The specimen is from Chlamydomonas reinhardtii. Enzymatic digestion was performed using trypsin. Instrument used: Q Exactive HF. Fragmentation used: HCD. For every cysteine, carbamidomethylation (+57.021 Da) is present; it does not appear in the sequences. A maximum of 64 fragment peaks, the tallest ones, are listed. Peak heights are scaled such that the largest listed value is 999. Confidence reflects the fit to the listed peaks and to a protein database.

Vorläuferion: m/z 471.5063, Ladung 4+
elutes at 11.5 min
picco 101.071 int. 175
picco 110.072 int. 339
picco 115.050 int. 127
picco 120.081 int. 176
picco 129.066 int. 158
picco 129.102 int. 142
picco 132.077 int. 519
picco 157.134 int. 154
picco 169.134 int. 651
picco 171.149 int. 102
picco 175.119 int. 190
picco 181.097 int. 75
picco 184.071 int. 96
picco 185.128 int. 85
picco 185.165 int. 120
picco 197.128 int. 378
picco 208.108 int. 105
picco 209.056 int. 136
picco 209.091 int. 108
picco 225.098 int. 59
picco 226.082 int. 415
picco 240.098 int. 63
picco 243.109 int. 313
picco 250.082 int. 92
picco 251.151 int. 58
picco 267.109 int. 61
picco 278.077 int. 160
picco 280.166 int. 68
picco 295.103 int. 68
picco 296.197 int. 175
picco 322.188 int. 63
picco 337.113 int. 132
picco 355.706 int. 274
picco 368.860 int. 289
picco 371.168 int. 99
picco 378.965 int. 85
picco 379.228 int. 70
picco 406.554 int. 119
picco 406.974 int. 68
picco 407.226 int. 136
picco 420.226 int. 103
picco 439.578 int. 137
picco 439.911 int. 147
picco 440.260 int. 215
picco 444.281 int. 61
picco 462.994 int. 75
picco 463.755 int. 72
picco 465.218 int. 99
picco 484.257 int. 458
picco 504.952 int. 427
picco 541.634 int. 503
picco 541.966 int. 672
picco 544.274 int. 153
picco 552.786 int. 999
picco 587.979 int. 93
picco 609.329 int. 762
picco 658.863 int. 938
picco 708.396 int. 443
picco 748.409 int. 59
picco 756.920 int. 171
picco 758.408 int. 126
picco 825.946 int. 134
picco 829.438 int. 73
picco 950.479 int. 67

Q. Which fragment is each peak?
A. 175.12 [y1] | 440.26 [y4] | 355.71 [y6 2+] | 420.23 [y7 2+] | 484.26 [y8 2+] | 552.79 [y9 2+] | 368.86 [y9 3+] | 609.33 [y10 2+] | 406.55 [y10 3+] | 658.86 [y11 2+] | 439.58 [y11 3+] | 708.40 [y12 2+] | 756.92 [y13 2+] | 504.95 [y13 3+] | 378.97 [y13 4+] | 243.11 [b2] | 371.17 [b3] | 950.48 [y8-NH3] | 544.27 [y9-NH3 2+] | 748.41 [y13-NH3 2+] | 225.10 [b2-H2O] | 226.08 [b2-NH3] | 169.13 [internal PV-CO] | 197.13 [internal PV] | 251.15 [internal IH] | 296.20 [internal PVV] | 101.07 [immonium Q] | 110.07 [immonium H] | 439.91 [y11 3+ iso1]

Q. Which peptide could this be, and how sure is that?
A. NQQPVVIHQENRPAPR
Confidence in the match: 99%